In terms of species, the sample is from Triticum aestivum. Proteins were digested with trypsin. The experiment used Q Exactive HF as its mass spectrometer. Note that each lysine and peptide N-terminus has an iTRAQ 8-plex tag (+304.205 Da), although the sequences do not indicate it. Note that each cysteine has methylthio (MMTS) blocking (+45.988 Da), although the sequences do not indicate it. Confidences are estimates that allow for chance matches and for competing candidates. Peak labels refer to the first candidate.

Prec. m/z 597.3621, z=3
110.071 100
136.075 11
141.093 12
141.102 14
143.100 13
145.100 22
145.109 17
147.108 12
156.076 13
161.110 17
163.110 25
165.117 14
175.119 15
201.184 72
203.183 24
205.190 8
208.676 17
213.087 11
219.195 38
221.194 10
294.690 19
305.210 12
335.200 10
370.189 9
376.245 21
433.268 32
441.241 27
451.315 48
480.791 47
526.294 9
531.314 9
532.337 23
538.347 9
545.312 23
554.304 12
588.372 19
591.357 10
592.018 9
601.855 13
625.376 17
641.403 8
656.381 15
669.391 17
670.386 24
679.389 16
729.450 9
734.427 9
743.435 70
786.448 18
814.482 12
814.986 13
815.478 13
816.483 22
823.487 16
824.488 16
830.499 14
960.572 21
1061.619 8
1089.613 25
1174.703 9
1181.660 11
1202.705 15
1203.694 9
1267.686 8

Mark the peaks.
451.315 is y1 +K; 588.372 is y2 +H; 294.690 is y2++; 830.499 is y4 +EI; 376.245 is b1 +A; 960.572 is b6; 480.791 is b6++; 1089.613 is b7 +E; 545.312 is b7++; 1202.705 is b8 +I; 601.855 is b8++; 670.386 is b9++ +H; 729.450 is b4-NH3; 1061.619 is a7; 1174.703 is a8; 591.357 is prec-H2O+++; 110.071 is immonium H; 305.210 is whole tag

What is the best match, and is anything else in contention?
{"ATLRVDEIHK": 0.99}

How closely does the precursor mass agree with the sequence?
The theoretical m/z is 597.3630, which gives an error of -1.5 ppm.

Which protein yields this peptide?
ATP synthase subunit alpha, chloroplastic (atpA, P12112), residues 2 to 11 (not unique: other genes encoding it, 11).

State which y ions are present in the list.
y1, y2 and y4.